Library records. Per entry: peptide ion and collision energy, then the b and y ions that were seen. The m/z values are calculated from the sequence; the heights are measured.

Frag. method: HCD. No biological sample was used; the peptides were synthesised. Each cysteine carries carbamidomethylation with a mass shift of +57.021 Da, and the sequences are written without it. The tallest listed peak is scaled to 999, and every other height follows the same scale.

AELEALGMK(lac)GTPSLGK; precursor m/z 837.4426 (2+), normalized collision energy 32
```
147.113	688 y1
201.087	905 b2
204.134	321 y2
314.171	610 b3
317.218	259 y3
404.250	159 y4
430.248	40 y8++
443.214	343 b4
495.768	26 y9++
501.303	999 y5
514.251	209 b5
587.295	88 b11++
602.351	64 y6
627.335	254 b6
659.372	487 y7
679.337	183 b13++
684.356	151 b7
764.390	22 b15++
859.488	402 y8
1047.550	659 y10
1072.534	24 b10
1160.634	135 y11
1173.582	25 b11
1231.672	222 y12
1270.635	73 b12
1360.714	89 y13
```

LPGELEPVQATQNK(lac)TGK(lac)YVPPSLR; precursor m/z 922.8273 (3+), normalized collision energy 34
```
175.119	110 y1
211.144	49 b2
268.166	11 b3
285.174	42 y5++
288.203	19 y2
375.235	8 y3
397.208	86 b4
472.288	66 y4
510.292	14 b5
569.341	999 y5
639.335	111 b6
668.409	138 y6
736.388	8 b7
789.412	38 b14++
831.472	185 y7
835.456	64 b8
868.447	8 b16++
902.484	122 y15++
963.515	46 b9
1031.588	32 y8
1034.552	48 b10
1088.610	199 y9
1135.599	15 b11
1189.658	165 y10
1263.658	25 b12
1377.701	32 b13
1389.774	25 y11
1503.817	37 y12
1577.817	12 b14
1631.875	15 y13
1735.886	26 b16
```

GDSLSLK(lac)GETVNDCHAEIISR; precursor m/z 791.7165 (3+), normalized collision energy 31
```
173.056	138 b2
175.119	430 y1
260.088	999 b3
262.151	596 y2
309.184	14 y5++
373.172	412 b4
375.235	389 y3
413.233	78 y7++
460.204	392 b5
480.238	25 b9++
488.319	544 y4
550.761	20 y9++
573.288	194 b6
580.296	5 b11++
617.362	345 y5
637.317	11 b12++
688.399	602 y6
694.831	21 b13++
707.841	12 y12++
800.873	202 y14++
825.458	398 y7
830.425	33 b8
959.468	7 b9
1273.627	23 b12
1388.654	5 b13
1414.674	9 y12
1600.738	114 y14
```